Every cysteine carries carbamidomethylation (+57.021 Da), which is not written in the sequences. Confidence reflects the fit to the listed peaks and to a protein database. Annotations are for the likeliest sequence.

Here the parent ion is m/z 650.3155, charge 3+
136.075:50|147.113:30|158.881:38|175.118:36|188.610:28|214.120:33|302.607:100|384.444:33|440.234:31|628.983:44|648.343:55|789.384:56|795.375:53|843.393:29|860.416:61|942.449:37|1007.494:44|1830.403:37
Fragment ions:
147.113 y1+ +K
789.384 y6+
860.416 y7+ +A
1007.494 y8+ +F
648.343 b6+
795.375 b7+ +M[+15.9949]
942.449 b8+ +F
843.393 y7-NH3+
628.983 parent-CH4SO+++
136.075 Y immonium
Best candidate: RGLSAYM[+15.9949]FFANENREK
How sure: 90%
Modifications: oxidation on M7
Calculated mass: 1947.9261 Da
Backbone bonds with an ion: 6 of 15
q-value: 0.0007
Protein match: Non-histone chromosomal protein 6 (ASPBRDRAFT_38469, A0A1L9UWR8)
Protein positions: 27-42
Taxon: Aspergillus brasiliensis
Order taken from the database: R1-Y6, N11-E15

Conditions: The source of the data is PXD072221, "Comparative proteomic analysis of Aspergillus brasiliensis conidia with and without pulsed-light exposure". Organism: Aspergillus brasiliensis CBS 101740. Sample details: strain: CBS 101740; material: conidia; treatment: untreated control; dose: 0 J/cm2. The peptides come from proteins digested with trypsin. Data were collected on Q Exactive HF.